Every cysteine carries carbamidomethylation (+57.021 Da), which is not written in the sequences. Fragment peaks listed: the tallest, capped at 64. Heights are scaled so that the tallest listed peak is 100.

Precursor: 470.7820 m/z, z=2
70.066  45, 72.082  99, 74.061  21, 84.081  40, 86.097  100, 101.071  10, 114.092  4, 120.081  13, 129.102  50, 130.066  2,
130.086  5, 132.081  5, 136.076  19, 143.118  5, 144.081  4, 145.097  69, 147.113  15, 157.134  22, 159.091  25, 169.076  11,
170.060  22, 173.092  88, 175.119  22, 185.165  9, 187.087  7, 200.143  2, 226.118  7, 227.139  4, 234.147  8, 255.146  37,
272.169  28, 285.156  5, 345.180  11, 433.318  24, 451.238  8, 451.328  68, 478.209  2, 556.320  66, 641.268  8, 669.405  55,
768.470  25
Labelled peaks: 70.07 = immonium P, 72.08 = immonium V, 74.06 = a(1), 86.10 = immonium L/I, 145.10 = a(2), 173.09 = b(2), 175.12 = y(1), 255.15 = y(2)-NH3, 272.17 = y(2), 285.16 = int. LGN, 556.32 = b(6), 669.41 = b(7), 768.47 = y(7)
Top hit: TAVLGNIPR
P(correct): 0.95
Modifications: none
Molecular formula: C41H73N13O12
Monoisotopic mass: 939.5502 Da
Precursor error: -0.8 ppm
Matched intensity: 62%
Cleavages seen: 4 of 8
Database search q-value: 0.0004

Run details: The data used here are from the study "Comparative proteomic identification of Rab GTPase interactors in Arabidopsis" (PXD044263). The specimen is from Arabidopsis thaliana. Recorded for this sample: strain: Col-0; material: roots; treatment: naphthyl acetic acid; dose: 5 µM; time: 3 days after treatment (17 days growth); medium: 0.3x Murashige and Skoog, 1% sucrose, liquid; extract: anti-GFP co-immunoprecipitation of crosslinked microsomes. Digest: trypsin. Instrument used: Q Exactive.